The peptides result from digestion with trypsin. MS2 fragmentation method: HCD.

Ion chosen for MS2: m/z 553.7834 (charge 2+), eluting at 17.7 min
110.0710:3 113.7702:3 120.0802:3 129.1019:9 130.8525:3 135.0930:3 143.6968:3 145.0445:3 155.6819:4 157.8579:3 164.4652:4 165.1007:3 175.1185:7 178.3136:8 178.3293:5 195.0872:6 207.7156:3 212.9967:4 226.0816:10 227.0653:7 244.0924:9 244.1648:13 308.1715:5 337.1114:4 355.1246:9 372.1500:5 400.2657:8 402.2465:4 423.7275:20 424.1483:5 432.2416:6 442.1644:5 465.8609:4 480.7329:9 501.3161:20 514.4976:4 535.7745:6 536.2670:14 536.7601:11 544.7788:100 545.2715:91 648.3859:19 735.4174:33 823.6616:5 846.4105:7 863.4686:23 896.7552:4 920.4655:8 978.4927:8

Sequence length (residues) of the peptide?
It contains 9 residues.

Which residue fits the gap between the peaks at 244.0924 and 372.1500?
The peaks are 128.0576 apart, matching glutamine (Q) with residue mass 128.0586.

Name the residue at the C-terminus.
Lysine, symbol K.

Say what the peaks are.
imm(F) 120.0802
y1-H2O+ 129.1019
b2-H2O+ 226.0816
b2-NH3+ 227.0653
b2+ 244.0924
y2+ 244.1648
b3-NH3+ 355.1246
b3+ 372.1500
y3+ 400.2657
y7-NH3++ 423.7275
y7++ 432.2416
b4-NH3+ 442.1644
b8++ 480.7329
y4+ 501.3161
precursor-H2O++ 544.7788
precursor-NH3++ 545.2715
y5+ 648.3859
y6+ 735.4174
y7+ 863.4686
y8+ 978.4927

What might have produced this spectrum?
QDQSFTRPK
Probability correct: 0.99

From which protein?
U3 small nucleolar RNA-associated protein 25 (FGENESH: predicted gene_5.538, A0A0K3CEY5, Rhodotorula toruloides), residues 271 to 279; number of other genes with the same peptide: 3.

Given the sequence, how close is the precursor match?
Taking 553.7831 as the calculated m/z, the error equals +0.6 ppm.